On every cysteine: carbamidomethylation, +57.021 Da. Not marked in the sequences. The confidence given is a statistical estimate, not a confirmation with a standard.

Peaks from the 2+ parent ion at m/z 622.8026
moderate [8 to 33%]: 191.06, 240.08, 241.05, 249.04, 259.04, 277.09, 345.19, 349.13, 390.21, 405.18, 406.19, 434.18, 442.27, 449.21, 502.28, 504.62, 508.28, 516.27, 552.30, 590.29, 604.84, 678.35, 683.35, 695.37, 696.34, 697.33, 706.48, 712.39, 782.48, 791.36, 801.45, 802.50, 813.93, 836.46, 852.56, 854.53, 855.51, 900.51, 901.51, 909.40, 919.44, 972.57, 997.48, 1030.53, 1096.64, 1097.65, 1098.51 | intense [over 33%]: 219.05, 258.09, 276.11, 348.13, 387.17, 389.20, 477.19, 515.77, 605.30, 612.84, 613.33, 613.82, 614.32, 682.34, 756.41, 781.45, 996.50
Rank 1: FTSQVFEQMK
ID confidence: high
Also possible: none found
PTMs: none
Elemental formula: C56H85N13O17S
Theoretical neutral mass: 1243.5907 Da
Mass error: -0.0 ppm
Intensity explained: 17%
Bond coverage: 4 of 9
From protein: CDP-6-deoxy-delta-3,4-glucoseen reductase (BAE27_15785, A0A1E7YIF2)
Species: Acidithiobacillus caldus
Order not fixed by the main ion series: F1-T2, F6-K10
Explained peaks: 682.34 y5 | 781.45 y6 | 909.40 y7 | 996.50 y8 | 249.04 b2 | 613.82 precursor-18^2 | 683.35 y5 13C | 782.48 y6 13C | 997.48 y8 13C

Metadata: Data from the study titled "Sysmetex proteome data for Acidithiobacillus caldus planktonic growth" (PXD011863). Organism: Acidithiobacillus caldus. Recorded for this sample: material: planktonic cells. Protease used: trypsin. Data acquired on LTQ Orbitrap Elite. MS2 resolution: low (0.5 m/z tolerance).